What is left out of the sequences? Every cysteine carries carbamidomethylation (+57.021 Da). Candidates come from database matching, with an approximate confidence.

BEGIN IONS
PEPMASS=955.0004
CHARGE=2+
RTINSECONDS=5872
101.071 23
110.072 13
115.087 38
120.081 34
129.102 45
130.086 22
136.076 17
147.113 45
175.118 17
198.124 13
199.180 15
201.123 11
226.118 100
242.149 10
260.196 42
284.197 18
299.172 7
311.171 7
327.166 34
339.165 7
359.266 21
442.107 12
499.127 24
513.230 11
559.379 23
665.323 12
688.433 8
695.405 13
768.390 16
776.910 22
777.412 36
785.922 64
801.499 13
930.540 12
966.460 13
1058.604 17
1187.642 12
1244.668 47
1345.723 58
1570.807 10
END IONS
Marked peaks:
mz,ion
101.071,immonium Q
129.102,y1-H2O
130.086,y1-NH3
147.113,y1
198.124,internal-PQ-CO
201.123,internal-SL
226.118,internal-PQ
260.196,y2
311.171,a3
327.166,internal-PQT
339.165,b3
359.266,y3
513.230,internal-PQTGE
559.379,y5
665.323,b6
688.433,y6
776.910,y14-H2O 2+
777.412,y14-NH3 2+
785.922,y14 2+
801.499,y7
930.540,y8
1058.604,y9
1187.642,y10
1244.668,y11
1345.723,y12
1570.807,y14
Peptide: [-17.0265]-QNLPQTGEQELESLVLK
P(correct): 99%
Modifications: cyclisation to pyroglutamate on the N-terminus | Chemical formula: C83H137N21O30 | Monoisotopic mass: 1907.9840 Da | Intensity explained: 74% | Bond coverage: 12 of 16 | Source protein: Phosphatidylinositol 3,4,5-trisphosphate 5-phosphatase 2 (INPPL1, O15357) | Location: 251-267 | Neutral mass: 1907.986 Da

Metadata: Biological source: Homo sapiens. The fragmentation method was HCD.